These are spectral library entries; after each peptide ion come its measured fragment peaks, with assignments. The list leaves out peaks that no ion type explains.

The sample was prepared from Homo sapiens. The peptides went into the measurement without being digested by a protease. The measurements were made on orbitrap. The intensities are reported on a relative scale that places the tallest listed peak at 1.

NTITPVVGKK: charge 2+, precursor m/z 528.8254
728.47|1.000 y7
627.42|0.989 y6
841.55|0.683 y8
188.10|0.438 a2
216.10|0.435 b2
86.10|0.328 L/I immonium
782.44|0.212 b8
198.09|0.204 b2-H2O
311.17|0.200 b3-H2O
431.30|0.150 y4
215.14|0.137 int. TI
332.23|0.131 y3
129.10|0.123 y1-H2O
187.14|0.122 int. TI-CO
329.18|0.088 b3
481.31|0.084 int. PVVGK
197.13|0.079 int. PV
74.06|0.078 T immonium
87.06|0.076 a1
430.23|0.072 b4
147.11|0.065 y1
710.46|0.064 y7-H2O
924.59|0.062 y9-H2O
186.12|0.062 int. GK
298.18|0.059 int. TPV
942.60|0.054 y9
312.19|0.048 int. ITP
296.20|0.044 int. PVV
413.20|0.039 b4-NH3
285.19|0.038 int. VGK
397.24|0.038 int. TPVV
275.21|0.037 y2
169.13|0.035 int. PV-CO
412.22|0.035 b4-H2O
84.08|0.030 K-NH3 immonium
316.19|0.029 int. TIT
199.07|0.024 b2-NH3
130.09|0.021 y1-NH3
312.15|0.018 b3-NH3
Match probability: 0.99